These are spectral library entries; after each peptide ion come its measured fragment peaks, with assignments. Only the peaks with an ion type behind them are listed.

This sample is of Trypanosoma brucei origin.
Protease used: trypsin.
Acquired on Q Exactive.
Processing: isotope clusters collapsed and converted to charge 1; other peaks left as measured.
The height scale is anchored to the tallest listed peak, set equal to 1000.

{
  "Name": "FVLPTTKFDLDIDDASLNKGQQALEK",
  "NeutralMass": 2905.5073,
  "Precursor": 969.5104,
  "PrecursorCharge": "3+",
  "msms": [[2660.38,300,"y24"],[2642.35,51,"y24-H2O"],[2547.30,1000,"y23"],[2530.24,62,"y23-NH3"],[2529.28,140,"y23-H2O"],[2450.23,32,"y22"],[2349.17,73,"y21"],[2120.06,173,"y19"],[1972.97,61,"y18"],[1629.84,82,"y15"],[1516.76,31,"y14"],[1401.73,80,"y13"],[1286.71,82,"y12"],[1277.68,33,"b11"],[1274.16,171,"y23²⁺"],[1215.68,39,"y11"],[1124.56,43,"y20²⁺"],[1015.55,121,"y9"],[901.52,53,"y8"],[773.42,172,"y7"],[690.35,41,"PTTKFD internal"],[588.34,36,"y5"],[460.28,42,"y4"],[428.25,65,"PTTK internal"],[389.24,48,"y3"],[360.23,75,"b3"],[276.16,62,"y2"],[258.15,61,"y2-H2O"],[247.14,512,"b2"],[230.15,38,"TK internal"],[219.15,354,"a2"],[147.11,117,"y1"],[130.09,77,"y1-NH3"],[129.10,194,"y1-H2O"],[120.08,202,"Imm-F"]]
}
How sure: very strong

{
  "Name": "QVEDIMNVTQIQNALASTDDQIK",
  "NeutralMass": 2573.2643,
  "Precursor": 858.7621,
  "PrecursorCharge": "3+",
  "msms": [[1416.72,44,"y13"],[1303.63,136,"y12"],[1286.62,69,"y12-NH3"],[1175.59,228,"y11"],[1061.56,147,"y10"],[990.51,445,"y9"],[912.41,341,"b8-NH3"],[877.43,896,"y8"],[806.39,646,"y7"],[719.36,159,"y6"],[618.31,57,"y5"],[568.26,548,"b5-NH3"],[503.28,76,"y4"],[455.18,1000,"b4-NH3"],[443.22,33,"NVTQ internal"],[427.23,29,"IQNA internal"],[388.26,30,"y3"],[340.15,120,"b3-NH3"],[299.17,67,"NAL internal"],[260.20,32,"y2"],[246.09,44,"MN internal"],[245.08,314,"ED internal"],[244.09,34,"DQ internal"],[243.11,32,"QN internal"],[242.15,33,"QI internal"],[230.11,111,"TQ internal"],[229.12,27,"VE internal"],[214.12,59,"NV internal"],[211.11,105,"b2-NH3"],[201.12,124,"VT internal"],[183.11,117,"VT-H2O internal"],[173.13,31,"VT-CO internal"],[147.11,71,"y1"],[130.09,68,"y1-NH3"],[129.10,62,"y1-H2O"],[102.06,49,"Imm-E"]]
}
How sure: very strong